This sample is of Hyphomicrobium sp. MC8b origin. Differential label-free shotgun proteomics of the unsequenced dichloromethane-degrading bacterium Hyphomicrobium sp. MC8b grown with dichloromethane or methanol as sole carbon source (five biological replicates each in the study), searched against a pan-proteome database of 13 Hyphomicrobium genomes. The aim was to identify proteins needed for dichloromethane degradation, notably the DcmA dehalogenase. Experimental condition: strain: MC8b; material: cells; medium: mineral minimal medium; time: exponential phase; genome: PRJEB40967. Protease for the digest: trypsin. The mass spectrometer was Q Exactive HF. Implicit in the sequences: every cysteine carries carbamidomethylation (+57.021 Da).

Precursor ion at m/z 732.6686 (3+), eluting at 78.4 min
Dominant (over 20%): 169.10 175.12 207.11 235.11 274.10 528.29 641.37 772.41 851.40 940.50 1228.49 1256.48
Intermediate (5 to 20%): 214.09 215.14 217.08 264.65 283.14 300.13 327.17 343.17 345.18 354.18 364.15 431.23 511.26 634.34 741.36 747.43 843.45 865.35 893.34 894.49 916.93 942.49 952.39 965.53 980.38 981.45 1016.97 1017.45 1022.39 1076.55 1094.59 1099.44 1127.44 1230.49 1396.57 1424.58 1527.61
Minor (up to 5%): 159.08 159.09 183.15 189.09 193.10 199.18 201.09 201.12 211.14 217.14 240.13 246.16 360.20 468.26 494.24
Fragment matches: nothing assigned
Suggested sequence: unassigned